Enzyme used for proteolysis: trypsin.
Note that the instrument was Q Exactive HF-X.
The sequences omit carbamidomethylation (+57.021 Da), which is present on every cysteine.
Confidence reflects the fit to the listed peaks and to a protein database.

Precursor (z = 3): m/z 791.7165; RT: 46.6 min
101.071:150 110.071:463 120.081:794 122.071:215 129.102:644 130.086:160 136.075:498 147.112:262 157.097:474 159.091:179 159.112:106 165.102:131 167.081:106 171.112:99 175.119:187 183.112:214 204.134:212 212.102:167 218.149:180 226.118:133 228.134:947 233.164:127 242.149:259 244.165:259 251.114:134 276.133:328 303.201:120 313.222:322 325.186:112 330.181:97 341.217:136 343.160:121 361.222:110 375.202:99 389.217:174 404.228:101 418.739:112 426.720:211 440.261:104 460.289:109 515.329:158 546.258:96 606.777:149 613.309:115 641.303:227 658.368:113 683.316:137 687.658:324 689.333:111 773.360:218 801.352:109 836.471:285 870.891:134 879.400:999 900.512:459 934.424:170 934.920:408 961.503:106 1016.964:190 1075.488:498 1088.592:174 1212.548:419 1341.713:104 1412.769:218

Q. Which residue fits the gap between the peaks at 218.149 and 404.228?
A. The match is tryptophan (W): gap 186.079, residue mass 186.079.

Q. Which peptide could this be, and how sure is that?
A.
- VGALFQPDSFVHGNSGAGNNWAK, very strong, 99%

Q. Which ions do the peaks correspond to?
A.
y1: 147.112
y2: 218.149
y3: 404.228
y6: 689.333
y11: 1075.488
y12: 1212.548
y12²⁺: 606.777
y15²⁺: 773.360
y17²⁺: 879.400
y19²⁺: 1016.964
b2: 157.097
b3: 228.134
b4: 341.217
y1-NH3: 130.086
y17-NH3²⁺: 870.891
y18-H2O²⁺: 934.424
y18-NH3²⁺: 934.920
a2: 129.102
a4: 313.222
int QP: 226.118
int GAL: 242.149
int FQ: 276.133
int LFQ: 389.217
int PDSFV: 546.258
int PDSFVH: 683.316
Q immonium: 101.071
H immonium: 110.071
F immonium: 120.081
W immonium: 159.091

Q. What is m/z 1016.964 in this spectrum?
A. The m/z 1016.964 peak is y19²⁺, meaning the last 19 residues (FQPDSFVHGNSGAGNNWAK), charge 2+.

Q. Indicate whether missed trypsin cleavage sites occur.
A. None present.

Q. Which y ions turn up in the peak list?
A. y1, y2, y3, y6, y11, y12, y15, y17 and y19.